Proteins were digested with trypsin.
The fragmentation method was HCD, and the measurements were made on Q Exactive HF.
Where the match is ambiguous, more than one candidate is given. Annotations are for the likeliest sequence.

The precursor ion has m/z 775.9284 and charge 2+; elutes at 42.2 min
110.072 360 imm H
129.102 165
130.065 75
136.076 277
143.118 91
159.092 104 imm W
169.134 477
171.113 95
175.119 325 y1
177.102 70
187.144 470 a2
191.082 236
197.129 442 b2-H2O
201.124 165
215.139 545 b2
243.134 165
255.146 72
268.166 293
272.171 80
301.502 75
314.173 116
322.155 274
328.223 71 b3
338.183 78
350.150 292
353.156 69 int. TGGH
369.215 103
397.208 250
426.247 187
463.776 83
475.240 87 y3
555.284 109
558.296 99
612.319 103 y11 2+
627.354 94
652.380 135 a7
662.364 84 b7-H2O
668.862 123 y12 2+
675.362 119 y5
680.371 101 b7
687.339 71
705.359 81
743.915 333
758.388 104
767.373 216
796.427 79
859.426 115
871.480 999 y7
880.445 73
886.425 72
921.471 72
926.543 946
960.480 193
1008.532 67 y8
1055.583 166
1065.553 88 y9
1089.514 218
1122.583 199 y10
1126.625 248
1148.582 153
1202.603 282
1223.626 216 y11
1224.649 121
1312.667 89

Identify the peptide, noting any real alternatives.
TLLTGGHPVTVWNR
Match probability: 99%

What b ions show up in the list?
b2, b3 and b7.